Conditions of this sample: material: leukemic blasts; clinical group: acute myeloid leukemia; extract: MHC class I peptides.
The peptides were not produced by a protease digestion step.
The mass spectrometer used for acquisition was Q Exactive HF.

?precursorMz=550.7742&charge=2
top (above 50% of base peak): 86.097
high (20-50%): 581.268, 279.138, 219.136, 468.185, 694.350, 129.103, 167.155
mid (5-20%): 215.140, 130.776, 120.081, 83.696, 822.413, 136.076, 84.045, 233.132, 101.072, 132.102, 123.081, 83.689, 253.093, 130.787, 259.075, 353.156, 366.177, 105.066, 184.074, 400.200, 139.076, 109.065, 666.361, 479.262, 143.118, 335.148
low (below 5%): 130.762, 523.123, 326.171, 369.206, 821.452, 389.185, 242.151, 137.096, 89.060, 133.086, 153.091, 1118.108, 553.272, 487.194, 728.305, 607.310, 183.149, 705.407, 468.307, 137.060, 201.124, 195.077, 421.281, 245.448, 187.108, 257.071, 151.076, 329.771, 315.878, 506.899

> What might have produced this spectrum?
SQHDILQM(+15.99)I
Estimated probability: 0.99
Competing matches: none close

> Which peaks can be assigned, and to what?
imm(L/I) (86.097) | b5 (581.268) | y2 (279.138) | b4 (468.185) | b6 (694.350) | y2-CH4SO (215.140) | b7 (822.413) | imm(Q-NH3) (84.045) | imm(Q) (101.072) | y1 (132.102) | b3 (353.156) | internal-HDI (366.177) | a6 (666.361) | internal-HDIL (479.262) | b3-H2O (335.148) | y7-CH4SO (821.452) | y3-H2O (389.185) | a5 (553.272)

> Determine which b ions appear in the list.
b3, b4, b5, b6 and b7.